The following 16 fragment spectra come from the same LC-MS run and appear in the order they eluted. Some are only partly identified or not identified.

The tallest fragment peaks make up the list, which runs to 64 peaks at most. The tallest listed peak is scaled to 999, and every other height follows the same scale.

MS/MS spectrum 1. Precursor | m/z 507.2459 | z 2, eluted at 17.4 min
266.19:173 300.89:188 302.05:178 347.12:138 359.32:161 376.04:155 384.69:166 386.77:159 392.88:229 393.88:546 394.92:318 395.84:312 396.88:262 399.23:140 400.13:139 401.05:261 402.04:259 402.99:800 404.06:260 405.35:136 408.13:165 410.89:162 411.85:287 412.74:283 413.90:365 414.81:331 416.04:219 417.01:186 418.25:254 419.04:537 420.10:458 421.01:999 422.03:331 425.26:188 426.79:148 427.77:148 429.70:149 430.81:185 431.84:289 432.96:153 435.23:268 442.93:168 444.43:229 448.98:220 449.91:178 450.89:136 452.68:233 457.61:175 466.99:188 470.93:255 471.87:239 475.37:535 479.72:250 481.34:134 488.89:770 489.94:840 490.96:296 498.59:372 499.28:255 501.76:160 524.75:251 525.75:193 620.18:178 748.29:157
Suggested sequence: unknown

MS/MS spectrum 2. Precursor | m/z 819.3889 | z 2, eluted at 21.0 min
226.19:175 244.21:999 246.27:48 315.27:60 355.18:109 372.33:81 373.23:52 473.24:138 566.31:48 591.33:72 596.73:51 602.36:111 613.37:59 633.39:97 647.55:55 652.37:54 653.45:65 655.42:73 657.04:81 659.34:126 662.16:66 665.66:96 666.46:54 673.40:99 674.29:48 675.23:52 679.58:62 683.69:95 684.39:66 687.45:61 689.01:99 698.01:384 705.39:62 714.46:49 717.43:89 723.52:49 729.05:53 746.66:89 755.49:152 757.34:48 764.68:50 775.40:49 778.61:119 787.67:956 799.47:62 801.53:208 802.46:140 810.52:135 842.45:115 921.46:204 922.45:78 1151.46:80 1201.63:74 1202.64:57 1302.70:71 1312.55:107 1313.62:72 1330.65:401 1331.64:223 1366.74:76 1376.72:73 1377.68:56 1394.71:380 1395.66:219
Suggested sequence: unknown

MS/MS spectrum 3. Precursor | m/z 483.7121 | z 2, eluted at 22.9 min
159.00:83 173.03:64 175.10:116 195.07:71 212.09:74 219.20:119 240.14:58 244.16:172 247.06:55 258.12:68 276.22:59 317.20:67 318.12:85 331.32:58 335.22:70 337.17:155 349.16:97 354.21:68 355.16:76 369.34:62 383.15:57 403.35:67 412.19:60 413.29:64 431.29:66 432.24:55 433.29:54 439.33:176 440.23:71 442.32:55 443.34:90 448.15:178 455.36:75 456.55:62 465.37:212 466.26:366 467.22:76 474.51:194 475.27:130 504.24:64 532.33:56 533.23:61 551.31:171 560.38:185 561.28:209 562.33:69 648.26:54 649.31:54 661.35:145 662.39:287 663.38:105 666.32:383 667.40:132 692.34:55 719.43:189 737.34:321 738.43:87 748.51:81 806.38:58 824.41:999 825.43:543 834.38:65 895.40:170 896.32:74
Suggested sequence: unknown

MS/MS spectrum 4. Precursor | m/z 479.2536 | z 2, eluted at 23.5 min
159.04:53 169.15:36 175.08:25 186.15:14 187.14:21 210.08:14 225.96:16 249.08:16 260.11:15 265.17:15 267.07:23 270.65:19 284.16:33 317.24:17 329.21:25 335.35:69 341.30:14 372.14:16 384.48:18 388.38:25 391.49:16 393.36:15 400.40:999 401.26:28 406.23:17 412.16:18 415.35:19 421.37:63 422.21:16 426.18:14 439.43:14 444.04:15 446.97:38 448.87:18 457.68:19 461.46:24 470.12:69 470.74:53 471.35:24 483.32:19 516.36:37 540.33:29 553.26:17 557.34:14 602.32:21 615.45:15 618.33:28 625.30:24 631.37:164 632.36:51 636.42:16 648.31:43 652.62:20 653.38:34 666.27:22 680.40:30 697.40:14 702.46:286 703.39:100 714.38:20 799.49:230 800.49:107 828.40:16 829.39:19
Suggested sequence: GTPADQAGIK [firm, 98%]
Chemical formula: C40H68N12O15; Explained intensity: 62%; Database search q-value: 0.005
Assignments: [(159.04, "b2"), (388.38, "y4"), (400.40, "y8(2+)"), (516.36, "y5"), (631.37, "y6"), (632.36, "y6 isotope"), (680.40, "b8-18"), (702.46, "y7"), (703.39, "y7 isotope"), (799.49, "y8"), (800.49, "y8 isotope")]

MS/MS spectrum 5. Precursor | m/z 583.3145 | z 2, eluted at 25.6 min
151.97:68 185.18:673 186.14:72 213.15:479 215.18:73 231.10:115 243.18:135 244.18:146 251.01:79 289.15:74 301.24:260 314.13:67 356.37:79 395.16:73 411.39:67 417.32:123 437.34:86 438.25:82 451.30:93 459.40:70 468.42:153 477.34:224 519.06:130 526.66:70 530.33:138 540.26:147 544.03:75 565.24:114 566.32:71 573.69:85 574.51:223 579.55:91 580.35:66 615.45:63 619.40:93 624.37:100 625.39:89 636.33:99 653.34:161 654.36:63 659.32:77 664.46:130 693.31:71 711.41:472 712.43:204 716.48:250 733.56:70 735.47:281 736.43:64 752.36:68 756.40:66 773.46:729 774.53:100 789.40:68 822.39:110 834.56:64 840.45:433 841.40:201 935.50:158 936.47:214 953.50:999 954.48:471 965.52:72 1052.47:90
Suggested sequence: LVLESGEHPGK [good, 95%]
Chemical formula: C51H84N14O17; Explained intensity: 54%; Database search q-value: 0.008
Assignments: [(185.18, "a2"), (213.15, "b2"), (301.24, "y3"), (356.37, "y7(2+)"), (437.34, "b4-18"), (438.25, "y4"), (468.42, "y9-18(2+)"), (477.34, "y9(2+)"), (574.51, "precursor-18(2+)"), (624.37, "y6"), (693.31, "y7-18"), (711.41, "y7"), (712.43, "y7 isotope"), (822.39, "y8-18"), (840.45, "y8"), (841.40, "y8 isotope"), (935.50, "y9-18"), (936.47, "y9-17"), (953.50, "y9"), (954.48, "y9 isotope"), (1052.47, "y10")]

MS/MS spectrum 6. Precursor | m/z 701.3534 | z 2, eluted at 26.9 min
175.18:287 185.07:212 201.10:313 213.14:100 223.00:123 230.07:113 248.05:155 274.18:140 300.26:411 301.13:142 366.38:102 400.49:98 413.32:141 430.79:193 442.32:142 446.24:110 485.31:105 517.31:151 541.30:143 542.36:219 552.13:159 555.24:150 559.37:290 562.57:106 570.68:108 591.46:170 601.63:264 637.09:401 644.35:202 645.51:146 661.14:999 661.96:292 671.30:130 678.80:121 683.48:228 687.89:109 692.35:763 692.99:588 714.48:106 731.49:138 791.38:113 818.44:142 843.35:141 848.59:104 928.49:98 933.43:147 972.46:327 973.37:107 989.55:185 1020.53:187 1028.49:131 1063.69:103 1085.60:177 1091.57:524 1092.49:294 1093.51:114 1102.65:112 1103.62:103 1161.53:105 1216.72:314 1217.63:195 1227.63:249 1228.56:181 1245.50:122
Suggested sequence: EAVIEEGDIRDR [good, 95%]
Chemical formula: C57H96N18O23; Explained intensity: 42%; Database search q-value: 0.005
Assignments: [(175.18, "y1"), (201.10, "b2"), (300.26, "b3"), (366.38, "y6(2+)"), (413.32, "b4"), (430.79, "y7(2+)"), (446.24, "y3"), (542.36, "b5"), (552.13, "y9(2+)"), (559.37, "y4"), (601.63, "y10(2+)"), (637.09, "y11(2+)"), (671.30, "b6"), (692.35, "precursor-18(2+)"), (731.49, "y6"), (843.35, "b8"), (928.49, "a9"), (972.46, "y8-17"), (973.37, "y8-17 isotope"), (989.55, "y8"), (1085.60, "y9-17"), (1102.65, "y9"), (1227.63, "b11"), (1228.56, "b11 isotope")]

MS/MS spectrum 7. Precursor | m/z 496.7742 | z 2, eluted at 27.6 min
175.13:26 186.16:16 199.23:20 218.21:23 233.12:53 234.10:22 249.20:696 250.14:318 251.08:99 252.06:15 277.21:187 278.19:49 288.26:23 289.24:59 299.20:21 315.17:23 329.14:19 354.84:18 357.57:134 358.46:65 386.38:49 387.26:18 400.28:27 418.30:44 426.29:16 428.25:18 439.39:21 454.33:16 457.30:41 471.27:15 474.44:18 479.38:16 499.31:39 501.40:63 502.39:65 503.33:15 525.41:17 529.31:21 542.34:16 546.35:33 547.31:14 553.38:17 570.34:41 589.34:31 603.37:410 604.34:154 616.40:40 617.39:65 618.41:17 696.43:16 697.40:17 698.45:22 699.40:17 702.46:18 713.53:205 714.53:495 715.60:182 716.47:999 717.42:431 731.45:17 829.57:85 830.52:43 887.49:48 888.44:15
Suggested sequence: YIIGQEAAK [firm, 98%]
Chemical formula: C45H73N11O14; Explained intensity: 55%; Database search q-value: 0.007
Assignments: [(218.21, "y2"), (249.20, "a2"), (277.21, "b2"), (289.24, "y3"), (400.28, "y4-18"), (418.30, "y4"), (529.31, "y5-17"), (546.35, "y5"), (547.31, "y5 isotope"), (603.37, "y6"), (604.34, "y6 isotope"), (698.45, "y7-18"), (716.47, "y7"), (717.42, "y7 isotope"), (829.57, "y8"), (830.52, "y8 isotope")]

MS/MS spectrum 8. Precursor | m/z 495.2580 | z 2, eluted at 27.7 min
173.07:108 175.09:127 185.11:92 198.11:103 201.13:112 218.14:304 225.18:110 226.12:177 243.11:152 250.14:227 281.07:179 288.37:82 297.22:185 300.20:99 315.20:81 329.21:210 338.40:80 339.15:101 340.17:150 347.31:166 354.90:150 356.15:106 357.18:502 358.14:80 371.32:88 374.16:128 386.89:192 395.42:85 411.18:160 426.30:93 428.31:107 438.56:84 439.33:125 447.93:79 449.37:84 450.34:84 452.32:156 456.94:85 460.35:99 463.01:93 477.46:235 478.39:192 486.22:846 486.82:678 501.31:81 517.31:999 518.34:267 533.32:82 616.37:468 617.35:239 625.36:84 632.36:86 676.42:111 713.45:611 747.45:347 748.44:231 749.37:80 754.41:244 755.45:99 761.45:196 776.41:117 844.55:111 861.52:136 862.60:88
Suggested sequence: QNMVGLEAK [firm, 99%]
Chemical formula: C41H72N12O14S; Explained intensity: 46%; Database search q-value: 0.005
Assignments: [(201.13, "y2-17"), (218.14, "y2"), (225.18, "b2-18"), (226.12, "b2-17"), (243.11, "b2"), (329.21, "y3-18"), (347.31, "y3"), (357.18, "b3-17"), (358.14, "b3-17 isotope"), (374.16, "b3"), (460.35, "y4"), (486.22, "precursor-18(2+)"), (517.31, "y5"), (518.34, "y5 isotope"), (616.37, "y6"), (617.35, "y6 isotope"), (625.36, "b6-18"), (747.45, "y7"), (861.52, "y8"), (862.60, "y8 isotope")]

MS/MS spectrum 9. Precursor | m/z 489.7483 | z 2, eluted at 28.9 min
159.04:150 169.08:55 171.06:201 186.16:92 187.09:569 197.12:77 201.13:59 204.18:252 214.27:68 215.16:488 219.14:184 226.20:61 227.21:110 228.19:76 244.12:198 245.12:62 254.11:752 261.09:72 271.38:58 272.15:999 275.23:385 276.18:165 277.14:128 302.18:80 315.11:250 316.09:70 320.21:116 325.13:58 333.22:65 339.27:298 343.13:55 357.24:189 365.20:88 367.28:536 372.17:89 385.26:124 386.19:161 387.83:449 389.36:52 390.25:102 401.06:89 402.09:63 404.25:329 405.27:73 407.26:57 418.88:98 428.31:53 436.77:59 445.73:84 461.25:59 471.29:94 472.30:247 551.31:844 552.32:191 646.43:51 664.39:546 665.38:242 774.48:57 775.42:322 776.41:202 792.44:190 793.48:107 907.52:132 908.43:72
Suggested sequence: ADQLFEAGK [firm, 98%]
Chemical formula: C43H67N11O15; Explained intensity: 43%; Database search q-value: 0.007
Assignments: [(159.04, "a2"), (169.08, "b2-18"), (186.16, "y2-18"), (187.09, "b2"), (204.18, "y2"), (275.23, "y3"), (315.11, "b3"), (386.19, "y4-18"), (404.25, "y4"), (405.27, "y4 isotope"), (428.31, "b4"), (551.31, "y5"), (552.32, "y5 isotope"), (646.43, "y6-18"), (664.39, "y6"), (665.38, "y6 isotope"), (774.48, "y7-18"), (775.42, "b7"), (776.41, "b7 isotope"), (792.44, "y7"), (793.48, "y7 isotope"), (907.52, "y8"), (908.43, "y8 isotope")]

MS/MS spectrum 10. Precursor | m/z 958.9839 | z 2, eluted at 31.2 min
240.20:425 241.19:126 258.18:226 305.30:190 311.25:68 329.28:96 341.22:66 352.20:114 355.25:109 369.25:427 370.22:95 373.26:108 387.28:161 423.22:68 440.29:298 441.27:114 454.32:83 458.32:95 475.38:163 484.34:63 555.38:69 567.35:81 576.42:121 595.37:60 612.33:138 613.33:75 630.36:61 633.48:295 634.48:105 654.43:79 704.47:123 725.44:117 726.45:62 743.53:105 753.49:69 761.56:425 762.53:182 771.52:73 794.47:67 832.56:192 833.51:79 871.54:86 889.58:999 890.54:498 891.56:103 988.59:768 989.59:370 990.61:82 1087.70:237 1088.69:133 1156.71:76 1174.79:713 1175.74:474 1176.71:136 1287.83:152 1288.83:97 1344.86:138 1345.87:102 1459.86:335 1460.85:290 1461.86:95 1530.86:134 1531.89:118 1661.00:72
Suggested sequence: unknown

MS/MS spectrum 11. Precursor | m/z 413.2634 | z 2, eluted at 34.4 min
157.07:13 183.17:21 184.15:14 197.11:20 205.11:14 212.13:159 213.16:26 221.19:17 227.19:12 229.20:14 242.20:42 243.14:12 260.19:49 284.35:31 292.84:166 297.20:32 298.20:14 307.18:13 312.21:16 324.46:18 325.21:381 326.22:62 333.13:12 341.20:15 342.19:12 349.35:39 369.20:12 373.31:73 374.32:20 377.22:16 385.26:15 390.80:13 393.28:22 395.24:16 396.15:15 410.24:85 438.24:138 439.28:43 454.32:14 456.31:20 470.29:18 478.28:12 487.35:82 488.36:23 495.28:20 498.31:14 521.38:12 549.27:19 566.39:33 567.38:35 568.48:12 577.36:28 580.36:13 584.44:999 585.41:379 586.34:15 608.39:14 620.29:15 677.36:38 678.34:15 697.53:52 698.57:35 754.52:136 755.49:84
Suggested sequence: AGLPNLLK [good, 95%]
Chemical formula: C38H68N10O10; Explained intensity: 57%; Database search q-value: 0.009
Assignments: [(260.19, "y2"), (292.84, "y5(2+)"), (349.35, "y6(2+)"), (373.31, "y3"), (374.32, "y3 isotope"), (487.35, "y4"), (488.36, "y4 isotope"), (566.39, "b6"), (567.38, "y5-17"), (568.48, "y5-17 isotope"), (584.44, "y5"), (585.41, "y5 isotope"), (697.53, "y6"), (754.52, "y7"), (755.49, "y7 isotope")]

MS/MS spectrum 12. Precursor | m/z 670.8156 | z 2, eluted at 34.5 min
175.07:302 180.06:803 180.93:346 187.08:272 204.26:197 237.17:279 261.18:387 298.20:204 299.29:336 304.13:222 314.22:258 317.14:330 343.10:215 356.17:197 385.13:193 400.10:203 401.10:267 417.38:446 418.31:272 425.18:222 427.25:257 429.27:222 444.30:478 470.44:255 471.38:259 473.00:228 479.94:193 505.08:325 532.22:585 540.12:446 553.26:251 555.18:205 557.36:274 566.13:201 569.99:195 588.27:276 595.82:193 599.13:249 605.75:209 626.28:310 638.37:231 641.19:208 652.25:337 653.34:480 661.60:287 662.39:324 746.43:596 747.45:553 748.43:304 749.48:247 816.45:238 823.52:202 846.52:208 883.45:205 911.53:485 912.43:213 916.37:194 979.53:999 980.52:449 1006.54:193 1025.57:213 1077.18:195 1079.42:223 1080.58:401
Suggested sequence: no peptide assigned

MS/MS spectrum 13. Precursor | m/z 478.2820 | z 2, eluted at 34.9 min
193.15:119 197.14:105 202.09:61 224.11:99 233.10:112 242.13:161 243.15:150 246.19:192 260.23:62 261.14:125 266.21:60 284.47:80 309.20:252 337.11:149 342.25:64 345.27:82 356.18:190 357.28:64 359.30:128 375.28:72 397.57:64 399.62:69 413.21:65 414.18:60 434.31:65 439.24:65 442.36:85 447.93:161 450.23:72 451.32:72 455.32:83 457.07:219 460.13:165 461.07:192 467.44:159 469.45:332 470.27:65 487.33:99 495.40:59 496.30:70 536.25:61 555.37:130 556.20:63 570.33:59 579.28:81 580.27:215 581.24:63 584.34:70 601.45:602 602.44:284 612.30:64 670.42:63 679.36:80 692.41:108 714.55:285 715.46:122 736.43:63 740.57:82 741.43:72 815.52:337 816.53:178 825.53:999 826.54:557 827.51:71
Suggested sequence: ELLKPEAR [speculative, 30%]
Assignments: [(246.19, "y2"), (356.18, "b3"), (375.28, "y3"), (455.32, "y4-17"), (469.45, "precursor-18(2+)"), (692.41, "b6-18"), (826.54, "y7"), (827.51, "y7 isotope")]

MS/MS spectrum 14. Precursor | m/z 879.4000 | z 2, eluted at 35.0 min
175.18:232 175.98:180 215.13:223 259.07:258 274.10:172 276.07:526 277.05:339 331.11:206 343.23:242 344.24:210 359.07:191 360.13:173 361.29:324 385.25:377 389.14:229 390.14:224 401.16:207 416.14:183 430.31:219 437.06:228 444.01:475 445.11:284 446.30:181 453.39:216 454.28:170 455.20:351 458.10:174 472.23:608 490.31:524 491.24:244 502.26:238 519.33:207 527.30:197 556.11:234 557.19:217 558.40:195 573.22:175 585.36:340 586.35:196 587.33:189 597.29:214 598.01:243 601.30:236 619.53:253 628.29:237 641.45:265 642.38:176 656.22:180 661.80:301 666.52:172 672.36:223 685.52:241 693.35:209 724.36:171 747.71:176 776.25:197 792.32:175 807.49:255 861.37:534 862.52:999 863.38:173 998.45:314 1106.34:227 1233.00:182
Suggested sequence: no reliable match

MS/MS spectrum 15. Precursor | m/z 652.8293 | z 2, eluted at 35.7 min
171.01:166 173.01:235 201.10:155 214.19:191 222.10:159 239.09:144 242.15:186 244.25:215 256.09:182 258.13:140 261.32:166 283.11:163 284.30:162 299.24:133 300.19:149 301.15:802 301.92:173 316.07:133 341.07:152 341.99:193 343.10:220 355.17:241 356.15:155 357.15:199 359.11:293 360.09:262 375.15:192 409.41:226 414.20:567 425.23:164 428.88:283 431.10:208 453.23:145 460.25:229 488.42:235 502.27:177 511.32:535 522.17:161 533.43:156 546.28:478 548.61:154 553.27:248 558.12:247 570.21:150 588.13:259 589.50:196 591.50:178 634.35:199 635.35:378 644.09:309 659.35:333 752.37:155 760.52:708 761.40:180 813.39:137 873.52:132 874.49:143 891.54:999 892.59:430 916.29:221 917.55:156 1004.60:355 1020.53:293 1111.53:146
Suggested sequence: not identified

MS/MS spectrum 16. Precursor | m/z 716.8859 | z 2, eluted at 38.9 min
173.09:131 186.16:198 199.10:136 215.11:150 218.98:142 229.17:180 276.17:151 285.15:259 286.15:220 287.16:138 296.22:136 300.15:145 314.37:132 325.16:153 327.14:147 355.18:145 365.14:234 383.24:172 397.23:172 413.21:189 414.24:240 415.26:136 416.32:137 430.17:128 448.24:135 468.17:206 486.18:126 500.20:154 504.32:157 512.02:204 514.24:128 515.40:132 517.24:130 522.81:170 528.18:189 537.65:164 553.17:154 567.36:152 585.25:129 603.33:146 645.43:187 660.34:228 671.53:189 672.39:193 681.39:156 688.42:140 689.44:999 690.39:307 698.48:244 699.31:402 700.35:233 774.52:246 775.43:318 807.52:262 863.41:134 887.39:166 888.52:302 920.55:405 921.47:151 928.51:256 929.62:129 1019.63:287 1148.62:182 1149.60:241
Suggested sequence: NAVEVIFGVEVEK [good, 95%]
Chemical formula: C65H105N15O21; Explained intensity: 22%; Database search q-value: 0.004
Assignments: [(186.16, "b2"), (276.17, "y2"), (285.15, "b3"), (397.23, "b4-17"), (414.24, "b4"), (504.32, "y4"), (603.33, "y5"), (660.34, "y6"), (807.52, "y7"), (920.55, "y8"), (921.47, "y8 isotope"), (1019.63, "y9"), (1148.62, "y10")]

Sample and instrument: Recorded for this sample: organism: enrichment culture (Acetobacterium wieringae and Comamonas sp.); material: cells; medium: H2/bicarbonate minimal medium; treatment: isoprene; time: 10 days. The enzyme used for digestion was trypsin. Fragmentation was carried out by HCD, with Orbitrap Fusion Lumos as the instrument. Expect fragment mass errors of up to 0.5 m/z.